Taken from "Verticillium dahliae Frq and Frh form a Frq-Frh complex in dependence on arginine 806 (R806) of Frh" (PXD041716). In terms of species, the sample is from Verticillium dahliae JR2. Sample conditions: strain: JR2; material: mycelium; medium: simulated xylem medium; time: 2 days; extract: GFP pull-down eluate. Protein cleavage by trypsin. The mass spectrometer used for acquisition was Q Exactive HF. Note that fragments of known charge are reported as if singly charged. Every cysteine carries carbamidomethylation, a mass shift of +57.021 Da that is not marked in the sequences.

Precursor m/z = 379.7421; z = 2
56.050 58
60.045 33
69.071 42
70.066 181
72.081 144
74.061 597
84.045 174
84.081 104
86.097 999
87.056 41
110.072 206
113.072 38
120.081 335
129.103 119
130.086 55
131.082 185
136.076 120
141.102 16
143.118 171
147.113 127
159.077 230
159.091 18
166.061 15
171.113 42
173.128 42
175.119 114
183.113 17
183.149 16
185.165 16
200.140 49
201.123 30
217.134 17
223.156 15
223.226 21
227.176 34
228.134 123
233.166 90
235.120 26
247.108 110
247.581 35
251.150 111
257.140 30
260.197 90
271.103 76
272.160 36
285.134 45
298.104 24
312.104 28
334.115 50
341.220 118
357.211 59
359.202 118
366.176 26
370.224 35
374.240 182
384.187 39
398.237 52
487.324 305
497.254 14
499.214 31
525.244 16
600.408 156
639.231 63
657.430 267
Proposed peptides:
  TGLLNLK | 99%
PTMs: none
Elemental formula: C34H63N9O10
Theoretical neutral mass: 757.4698 Da
Backbone bonds with an ion: 6 of 6
Source protein: Hsp70-like protein (BJF96_g7884, A0A444SA49)
Position in protein: 386-392
Observed mass: 757.470 Da
Order not shown by the fragments: none
Assigned peaks:
74.06	a1
84.08	imm. K-NH3
86.10	imm. L/I
87.06	imm. N
129.10	y1-H2O
130.09	y1-NH3
131.08	a2
143.12	internal GL-CO
147.11	y1
159.08	b2
171.11	internal GL
200.14	internal LN-CO
227.18	internal LL
228.13	internal LN
260.20	y2
272.16	b3
341.22	internal LLN
357.21	y3-NH3
374.24	y3
487.32	y4
600.41	y5
657.43	y6